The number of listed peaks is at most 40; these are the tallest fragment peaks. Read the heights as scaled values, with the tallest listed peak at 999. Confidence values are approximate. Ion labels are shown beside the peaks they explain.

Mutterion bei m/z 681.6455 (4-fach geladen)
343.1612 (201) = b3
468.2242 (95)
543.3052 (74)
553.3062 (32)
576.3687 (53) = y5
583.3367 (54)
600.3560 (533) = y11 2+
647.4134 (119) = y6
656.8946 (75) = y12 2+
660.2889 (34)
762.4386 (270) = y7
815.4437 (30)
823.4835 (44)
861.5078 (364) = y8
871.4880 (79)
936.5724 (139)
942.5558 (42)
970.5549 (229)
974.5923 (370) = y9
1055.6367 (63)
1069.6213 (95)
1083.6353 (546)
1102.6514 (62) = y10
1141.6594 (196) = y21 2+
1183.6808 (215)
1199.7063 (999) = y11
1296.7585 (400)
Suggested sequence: DLNVFANLRPATVLPQLVDASTLKK - very likely, 90%
Calculated mass: 2722.5382 Da
Share of listed intensity explained: 60%
Bond coverage: 10 of 24
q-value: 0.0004

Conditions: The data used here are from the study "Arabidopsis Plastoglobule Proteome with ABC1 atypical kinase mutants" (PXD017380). The biological source of the sample is Arabidopsis thaliana. Conditions of this sample: strain: Col-0; time: 2.5 weeks growth; medium: soil, 16 hour photoperiod. enzyme=trypsin. Tandem mass spectra were obtained on Q Exactive.